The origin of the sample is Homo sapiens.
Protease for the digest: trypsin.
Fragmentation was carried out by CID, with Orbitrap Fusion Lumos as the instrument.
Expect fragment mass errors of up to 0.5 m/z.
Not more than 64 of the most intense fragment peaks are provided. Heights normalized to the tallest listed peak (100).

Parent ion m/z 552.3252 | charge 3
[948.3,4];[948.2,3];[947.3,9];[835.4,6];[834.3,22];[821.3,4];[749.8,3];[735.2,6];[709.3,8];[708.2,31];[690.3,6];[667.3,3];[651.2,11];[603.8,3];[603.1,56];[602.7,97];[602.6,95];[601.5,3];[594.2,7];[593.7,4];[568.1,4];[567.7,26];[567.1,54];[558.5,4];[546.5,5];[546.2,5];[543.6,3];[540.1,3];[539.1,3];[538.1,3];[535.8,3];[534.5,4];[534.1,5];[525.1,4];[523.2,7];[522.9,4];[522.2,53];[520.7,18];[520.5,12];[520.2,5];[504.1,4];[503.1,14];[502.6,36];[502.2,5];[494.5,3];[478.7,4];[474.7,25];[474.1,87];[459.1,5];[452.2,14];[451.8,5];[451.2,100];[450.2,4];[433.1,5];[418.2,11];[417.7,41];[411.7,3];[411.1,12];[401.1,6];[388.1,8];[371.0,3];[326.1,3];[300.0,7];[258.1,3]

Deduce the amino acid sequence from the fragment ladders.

The precursor sits at m/z 552.3252 with charge 3+, so the neutral mass is 1653.954 Da.

Reading the y ions from the C-terminus, with water plus a proton (19.018) as the start:
y1 451.2: +432.2 = K(+304.21)
y2 522.2: +71.0 = A
y3 651.2: +129.0 = E
y4 708.2: +57.0 = G
y5 821.3: +113.1 = L/I
MH+ - last y ion: 833.7 = perhaps K(+304.21) + P, after taking off the terminal +304.21 (order unknown)

With a proton (1.007) as the starting point, the b ladder from the N-terminus reads:
b1 433.1: +432.1 = Q with the terminal +304.21
b2 520.2: +87.1 = S
b4 735.2: +215.0 = perhaps N + T, or Q + S (order unknown)
b5 834.3: +99.1 = V
b6 947.3: +113.0 = L/I

Result: [TMTpro]-QS{215.0}VLGEAK[TMTpro], incomplete where a mass is shown. Any L could be I.

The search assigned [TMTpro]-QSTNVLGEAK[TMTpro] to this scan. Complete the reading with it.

215.0 = TN (calculated 215.091)
Total: 1653.955 Da calculated, 1653.954 Da from the precursor.

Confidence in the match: 0.99
Peak annotations: 451.2 y1, 522.2 y2, 651.2 y3, 708.2 y4, 821.3 y5, 411.1 y5++, 433.1 b1, 520.2 b2, 735.2 b4, 834.3 b5, 417.7 b5++, 947.3 b6, 474.1 b6++, 502.6 b7++, 567.1 b8++, 602.7 b9++, 690.3 y4-H2O, 502.2 b2-H2O, 709.3 y4 iso1, 835.4 b5 iso1, 948.2 b6 iso1